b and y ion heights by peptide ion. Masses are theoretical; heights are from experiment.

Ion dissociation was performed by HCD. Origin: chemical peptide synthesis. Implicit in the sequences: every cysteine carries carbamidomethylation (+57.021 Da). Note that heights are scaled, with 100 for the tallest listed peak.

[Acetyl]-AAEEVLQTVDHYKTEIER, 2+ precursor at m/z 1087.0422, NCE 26
    175.119 | 20.0 y1+
    185.092 | 4.0 b2+
    304.162 | 6.0 y2+
    314.135 | 16.0 b3+
    417.246 | 20.0 y3+
    443.177 | 75.0 b4+
    542.246 | 100.0 b5+
    546.288 | 10.0 y4+
    647.336 | 25.0 y5+
    655.330 | 41.0 b6+
    695.852 | 7.0 y11++
    759.881 | 16.0 y12++
    775.431 | 22.0 y6+
    783.388 | 3.0 b7+
    816.423 | 36.0 y13++
    865.957 | 23.0 y14++
    884.436 | 19.0 b8+
    930.479 | 19.0 y15++
    938.494 | 23.0 y7+
    995.000 | 8.0 y16++
    1030.518 | 13.0 y17++
    1075.553 | 88.0 y8+
    1190.580 | 38.0 y9+
    1235.590 | 10.0 b11+
    1289.648 | 22.0 y10+
    1390.696 | 36.0 y11+
    1398.654 | 10.0 b12+
    1518.755 | 17.0 y12+
    1526.749 | 8.0 b13+
    1631.839 | 13.0 y13+
    1730.907 | 3.0 y14+

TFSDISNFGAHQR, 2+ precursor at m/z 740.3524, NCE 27
    175.119 | 9.0 y1+
    249.123 | 36.0 b2+
    303.178 | 17.0 y2+
    336.155 | 8.0 b3+
    440.236 | 19.0 y3+
    451.182 | 38.0 b4+
    458.723 | 5.0 y8++
    511.274 | 9.0 y4+
    515.265 | 16.0 y9++
    564.266 | 10.0 b5+
    568.295 | 38.0 y5+
    572.778 | 9.0 y10++
    616.294 | 57.0 y11++
    651.298 | 4.0 b6+
    689.829 | 16.0 y12++
    715.363 | 24.0 y6+
    765.341 | 2.0 b7+
    829.406 | 30.0 y7+
    912.410 | 5.0 b8+
    916.438 | 100.0 y8+
    1029.522 | 21.0 y9+
    1040.468 | 2.0 b10+
    1144.549 | 15.0 y10+
    1177.527 | 5.0 b11+
    1231.581 | 49.0 y11+
    1305.586 | 4.0 b12+

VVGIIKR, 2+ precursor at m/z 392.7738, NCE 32
    175.119 | 29.0 y1+
    199.144 | 9.0 b2+
    256.166 | 5.0 b3+
    265.195 | 3.0 y4++
    293.705 | 12.0 y5++
    303.214 | 5.0 y2+
    343.240 | 9.0 y6++
    416.298 | 15.0 y3+
    529.382 | 6.0 y4+
    586.404 | 100.0 y5+
    685.472 | 22.0 y6+

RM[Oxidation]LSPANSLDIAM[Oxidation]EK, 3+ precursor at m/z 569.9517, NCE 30
    147.113 | 10.0 y1+
    252.634 | 11.0 b4++
    276.155 | 16.0 y2+
    301.160 | 3.0 b5++
    336.679 | 3.0 b6++
    393.700 | 8.0 b7++
    417.228 | 8.0 b3+
    423.191 | 14.0 y3+
    437.216 | 30.0 b8++
    494.228 | 37.0 y4+
    504.260 | 52.0 b4+
    551.271 | 3.0 b10++
    607.312 | 29.0 y5+
    672.350 | 53.0 b6+
    722.339 | 100.0 y6+
    786.393 | 26.0 b7+
    835.423 | 23.0 y7+
    873.425 | 25.0 b8+
    922.455 | 14.0 y8+
    1036.498 | 8.0 y9+
    1101.536 | 7.0 b10+

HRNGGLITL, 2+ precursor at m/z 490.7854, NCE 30
    132.102 | 15.0 y1+
    233.150 | 74.0 y2+
    261.630 | 5.0 b5++
    294.167 | 3.0 b2+
    318.172 | 53.0 b6++
    346.234 | 2.0 y3+
    374.714 | 68.0 b7++
    408.210 | 2.0 b3+
    425.238 | 47.0 b8++
    465.232 | 2.0 b4+
    522.253 | 9.0 b5+
    635.337 | 100.0 b6+
    748.421 | 88.0 b7+
    843.505 | 4.0 y8+
    849.469 | 9.0 b8+

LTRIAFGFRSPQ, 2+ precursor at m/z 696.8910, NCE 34
    147.076 | 40.0 y1+
    215.139 | 15.0 b2+
    244.129 | 100.0 y2+
    331.161 | 21.0 y3+
    371.240 | 30.0 b3+
    484.324 | 4.0 b4+
    487.262 | 7.0 y4+
    531.814 | 64.0 b9++
    555.361 | 9.0 b5+
    575.330 | 27.0 b10++
    589.825 | 11.0 y10++
    623.856 | 14.0 b11++
    634.331 | 6.0 y5+
    640.349 | 10.0 y11++
    691.352 | 28.0 y6+
    702.430 | 11.0 b6+
    759.451 | 12.0 b7+
    838.421 | 33.0 y7+
    906.520 | 13.0 b8+
    909.458 | 53.0 y8+
    1022.542 | 39.0 y9+

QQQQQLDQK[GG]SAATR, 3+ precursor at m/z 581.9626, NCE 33
    175.119 | 7.0 y1+
    257.124 | 20.0 b2+
    276.167 | 8.0 y2+
    347.204 | 18.0 y3+
    374.209 | 14.0 y6++
    385.183 | 10.0 b3+
    418.241 | 28.0 y4+
    438.238 | 8.0 y7++
    495.752 | 12.0 y8++
    505.273 | 100.0 y5+
    513.242 | 6.0 b4+
    552.294 | 9.0 y9++
    616.323 | 2.0 y10++
    641.300 | 4.0 b5+
    680.352 | 1.0 y11++
    744.382 | 2.0 y12++
    747.411 | 22.0 y6+
    754.384 | 1.0 b6+
    869.411 | 2.0 b7+
    875.469 | 11.0 y7+
    990.496 | 16.0 y8+
    997.470 | 2.0 b8+
    1103.580 | 5.0 y9+
    1231.639 | 2.0 y10+

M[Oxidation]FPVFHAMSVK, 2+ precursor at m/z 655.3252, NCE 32
    147.113 | 16.0 y1+
    246.181 | 3.0 y2+
    295.111 | 21.0 b2+
    333.213 | 6.0 y3+
    336.679 | 1.0 y6++
    392.164 | 5.0 b3+
    410.213 | 6.0 y7++
    459.747 | 3.0 y8++
    464.254 | 7.0 y4+
    491.232 | 2.0 b4+
    508.273 | 64.0 y9++
    535.291 | 15.0 y5+
    581.807 | 5.0 y10++
    638.301 | 1.0 b5+
    672.350 | 20.0 y6+
    775.360 | 1.0 b6+
    819.418 | 35.0 y7+
    846.397 | 2.0 b7+
    918.487 | 13.0 y8+
    977.437 | 1.0 b8+
    1015.539 | 100.0 y9+
    1064.469 | 2.0 b9+
    1162.608 | 4.0 y10+

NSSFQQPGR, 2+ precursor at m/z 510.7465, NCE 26
    175.119 | 4.0 y1+
    202.082 | 64.0 b2+
    232.140 | 4.0 y2+
    289.114 | 8.0 b3+
    293.159 | 5.0 y5++
    329.193 | 100.0 y3+
    366.693 | 10.0 y6++
    410.209 | 5.0 y7++
    436.183 | 4.0 b4+
    453.725 | 9.0 y8++
    457.252 | 58.0 y4+
    564.241 | 7.0 b5+
    585.310 | 68.0 y5+
    692.300 | 8.0 b6+
    732.379 | 72.0 y6+
    819.411 | 99.0 y7+
    906.443 | 8.0 y8+

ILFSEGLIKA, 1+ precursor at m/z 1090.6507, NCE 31
    218.150 | 26.0 y2+
    227.175 | 30.0 b2+
    331.234 | 17.0 y3+
    374.244 | 16.0 b3+
    501.340 | 45.0 y5+
    630.382 | 15.0 y6+
    647.340 | 100.0 b6+
    717.414 | 21.0 y7+
    760.424 | 75.0 b7+
    864.483 | 18.0 y8+
    873.508 | 15.0 b8+

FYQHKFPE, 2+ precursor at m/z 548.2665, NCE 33
    148.060 | 2.0 y1+
    245.113 | 100.0 y2+
    311.139 | 9.0 b2+
    392.182 | 9.0 y3+
    439.198 | 3.0 b3+
    474.740 | 13.0 b7++
    520.277 | 10.0 y4+
    576.257 | 6.0 b4+
    657.336 | 14.0 y5+
    704.352 | 21.0 b5+
    785.394 | 5.0 y6+
    851.420 | 20.0 b6+
    948.457 | 3.0 y7+